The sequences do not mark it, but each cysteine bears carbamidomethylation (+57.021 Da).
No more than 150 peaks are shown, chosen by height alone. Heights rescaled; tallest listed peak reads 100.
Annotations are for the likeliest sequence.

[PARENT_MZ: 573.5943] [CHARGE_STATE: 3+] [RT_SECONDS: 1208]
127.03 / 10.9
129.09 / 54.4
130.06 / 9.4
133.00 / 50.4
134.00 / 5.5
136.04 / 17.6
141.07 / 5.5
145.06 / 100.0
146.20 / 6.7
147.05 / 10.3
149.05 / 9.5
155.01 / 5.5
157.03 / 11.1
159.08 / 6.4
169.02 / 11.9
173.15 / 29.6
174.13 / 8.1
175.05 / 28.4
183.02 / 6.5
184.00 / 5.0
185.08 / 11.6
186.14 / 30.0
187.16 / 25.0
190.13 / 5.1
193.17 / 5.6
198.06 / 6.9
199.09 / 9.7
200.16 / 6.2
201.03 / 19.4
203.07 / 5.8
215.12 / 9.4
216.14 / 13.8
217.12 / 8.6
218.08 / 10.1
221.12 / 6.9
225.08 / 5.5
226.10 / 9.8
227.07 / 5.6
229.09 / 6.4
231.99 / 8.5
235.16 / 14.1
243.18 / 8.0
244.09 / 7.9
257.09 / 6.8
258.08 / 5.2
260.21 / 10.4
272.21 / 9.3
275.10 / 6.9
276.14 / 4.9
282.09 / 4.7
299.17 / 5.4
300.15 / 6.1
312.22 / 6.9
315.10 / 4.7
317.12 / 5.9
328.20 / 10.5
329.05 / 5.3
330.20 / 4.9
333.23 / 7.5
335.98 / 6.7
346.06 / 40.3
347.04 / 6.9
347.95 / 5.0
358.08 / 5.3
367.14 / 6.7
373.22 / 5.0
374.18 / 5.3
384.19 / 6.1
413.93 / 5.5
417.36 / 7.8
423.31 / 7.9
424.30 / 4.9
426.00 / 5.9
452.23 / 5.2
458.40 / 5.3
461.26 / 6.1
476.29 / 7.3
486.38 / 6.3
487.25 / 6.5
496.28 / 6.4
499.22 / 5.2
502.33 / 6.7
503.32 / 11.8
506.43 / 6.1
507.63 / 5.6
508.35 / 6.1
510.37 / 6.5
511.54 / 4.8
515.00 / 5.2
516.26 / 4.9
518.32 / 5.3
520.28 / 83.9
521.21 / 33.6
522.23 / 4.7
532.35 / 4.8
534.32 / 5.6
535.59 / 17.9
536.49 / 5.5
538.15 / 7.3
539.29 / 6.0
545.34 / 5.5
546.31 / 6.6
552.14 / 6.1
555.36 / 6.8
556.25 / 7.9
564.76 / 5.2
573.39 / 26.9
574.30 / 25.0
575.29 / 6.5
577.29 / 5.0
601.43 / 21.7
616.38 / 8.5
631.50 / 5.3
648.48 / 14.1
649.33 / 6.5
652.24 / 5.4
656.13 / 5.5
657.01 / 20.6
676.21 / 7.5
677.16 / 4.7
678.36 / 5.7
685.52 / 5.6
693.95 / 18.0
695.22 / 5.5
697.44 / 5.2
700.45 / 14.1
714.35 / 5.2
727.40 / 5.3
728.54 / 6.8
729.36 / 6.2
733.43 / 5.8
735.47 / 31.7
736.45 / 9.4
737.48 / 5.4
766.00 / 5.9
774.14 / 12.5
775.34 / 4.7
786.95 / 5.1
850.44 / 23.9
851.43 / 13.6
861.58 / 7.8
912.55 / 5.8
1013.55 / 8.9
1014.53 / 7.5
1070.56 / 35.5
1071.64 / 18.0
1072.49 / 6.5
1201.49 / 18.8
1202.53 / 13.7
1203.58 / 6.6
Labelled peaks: 175.05 (y1); 423.31 (y3); 520.28 (y4); 648.48 (y5); 735.47 (y6); 850.44 (y7); 1013.55 (y8); 1070.56 (y9); 1201.49 (y10); 601.43 (y10++); 693.95 (y12++); 774.14 (y13++); 173.15 (b2); 333.23 (b3); 518.32 (b5); 502.33 (y4-H2O); 503.32 (y4-NH3); 315.10 (b3-H2O); 145.06 (a2); 136.04 (imm Y); 521.21 (y4 13C); 736.45 (y6 13C); 851.43 (y7 13C); 1071.64 (y9 13C); 1202.53 (y10 13C)
Proposed peptide: TACGQMGYDSKPTFR
Estimated confidence: high, 99%
Modifications: only the fixed ones | Molecular formula: C72H111N21O24S2 | Monoisotopic mass: 1717.7552 Da | Precursor mass error: +3.4 ppm | Backbone bonds with an ion: 11 of 14 | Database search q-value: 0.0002 | Observed mass: 1717.761 Da | Residues the ladder does not order: T1-A2, G4-Q5, T13-F14

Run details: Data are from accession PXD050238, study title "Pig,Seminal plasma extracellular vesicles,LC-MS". Sample source (organism): Sus scrofa domesticus. Conditions of this sample: strain: Yorkshire; material: seminal plasma extracellular vesicles; extract: ultracentrifugation-isolated vesicles, urea lysis, FASP trypsin digest. Protein digestion was performed with trypsin. Instrument and fragmentation method: Orbitrap Fusion, HCD. MS2 resolution: low (0.5 m/z tolerance).